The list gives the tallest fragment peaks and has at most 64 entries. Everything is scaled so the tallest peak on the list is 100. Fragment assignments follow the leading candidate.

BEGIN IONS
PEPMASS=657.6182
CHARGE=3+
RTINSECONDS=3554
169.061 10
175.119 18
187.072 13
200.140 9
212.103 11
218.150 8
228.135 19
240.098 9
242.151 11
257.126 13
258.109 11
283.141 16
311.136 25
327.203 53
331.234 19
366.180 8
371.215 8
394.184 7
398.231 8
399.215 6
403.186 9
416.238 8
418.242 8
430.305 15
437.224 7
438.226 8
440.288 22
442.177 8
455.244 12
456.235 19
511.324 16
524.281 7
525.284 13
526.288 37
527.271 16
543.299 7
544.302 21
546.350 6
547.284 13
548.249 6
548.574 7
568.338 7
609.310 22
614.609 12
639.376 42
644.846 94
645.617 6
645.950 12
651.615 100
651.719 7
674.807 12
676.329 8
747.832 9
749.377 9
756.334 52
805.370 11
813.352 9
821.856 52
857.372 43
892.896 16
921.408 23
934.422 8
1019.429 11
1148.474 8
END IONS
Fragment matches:
y1 +R 175.119
y3 +KD 418.242
y4 +E 547.284
y5 +E 676.329
y6 +E 805.370
y6++ 403.186
y7 +E 934.422
y10++ +REE 674.807
y11++ +Y 756.334
y12++ +M 821.856
y13++ +A 857.372
y14++ +A 892.896
y15++ +G 921.408
y15+++ 614.609
b2 +EG 187.072
b3 +A 258.109
y6-H2O++ 394.184
y11-NH3++ 747.832
y12-NH3++ 813.352
b2-H2O 169.061
b3-H2O 240.098
b4-H2O 311.136
b5-H2O 442.177
b9-H2O 1019.429
b10-H2O 1148.474
prec-H2O+++ 651.615
First choice: EGAAMYREEEEEEKDR (confidence 99%)
Mods: none
Chemical formula: C79H123N23O34S
Monoisotopic mass: 1969.8323 Da
Backbone bonds with an ion: 12 of 15
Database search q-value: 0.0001
Measured neutral mass: 1969.833 Da
Order not shown by the fragments: R7-E9, K14-D15

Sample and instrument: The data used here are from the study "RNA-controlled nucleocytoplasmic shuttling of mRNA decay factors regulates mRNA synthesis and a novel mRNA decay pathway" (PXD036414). The sample originates from Saccharomyces cerevisiae. Sample details: treatment: anti-FLAG pull-down (bait Xrn1-FLAG); extract: SDS-PAGE in-gel tryptic digest. Proteolytic enzyme: trypsin. The mass spectrometer used was Q Exactive, with HCD as the fragmentation method.